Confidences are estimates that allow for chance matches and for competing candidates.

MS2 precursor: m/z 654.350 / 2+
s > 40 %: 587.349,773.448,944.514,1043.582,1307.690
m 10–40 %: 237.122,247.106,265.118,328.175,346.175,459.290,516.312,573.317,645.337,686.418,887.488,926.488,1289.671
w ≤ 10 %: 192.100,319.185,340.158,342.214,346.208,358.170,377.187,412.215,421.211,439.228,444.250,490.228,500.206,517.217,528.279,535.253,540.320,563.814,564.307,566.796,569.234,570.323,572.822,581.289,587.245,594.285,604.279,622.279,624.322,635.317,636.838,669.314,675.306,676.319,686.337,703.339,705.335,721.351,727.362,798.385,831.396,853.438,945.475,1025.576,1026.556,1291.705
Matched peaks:
y3 +QAK	346.21
y4 +L	459.29
y5 +G	516.31
y6 +A	587.35
y7 +V	686.42
y8 +S	773.45
y9 +N	887.49
y9++	444.25
y10 +G	944.51
y11 +V	1043.58
y12++ +T	572.82
b2 +YT	265.12
b4 +VG	421.21
b5 +N	535.25
b6 +S	622.28
b7 +V	721.35
y6-NH3	570.32
y11-H2O	1025.58
y11-NH3	1026.56
y12-H2O++	563.81
y12-NH3++	564.31
b2-H2O	247.11
b3-H2O	346.18
b6-H2O	604.28
b7-H2O	703.34
b9-H2O	831.40
b10-NH3	945.48
a2	237.12
a6	594.29
precursor-H2O++	645.34
precursor	1307.69
internal-VGNS	358.17
Call: YTVGNSVAGLQAK
Reliability: almost certain
Chemical formula: C57H94N16O19
Cleavages seen: 10 of 12
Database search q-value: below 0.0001
Protein match: Ferric/cupric reductase transmembrane component 7 (FRE7, Q12333)
Position in protein: 589-601
Neutral mass: 1306.685 Da

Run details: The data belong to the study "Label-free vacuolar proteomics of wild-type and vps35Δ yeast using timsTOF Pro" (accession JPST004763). Source organism: Saccharomyces cerevisiae. Vacuoles were isolated from wild-type and vps35 deletion Saccharomyces cerevisiae grown to stationary phase and analysed by label-free proteomics. The aim was to identify retromer cargoes that accumulate in vacuoles when the retromer subunit Vps35 is missing. Conditions of this sample: strain: BY4741; material: isolated vacuoles; genotype: vps35 deletion; time: stationary phase. Cleavage enzyme: trypsin. Spectra from timsTOF Pro.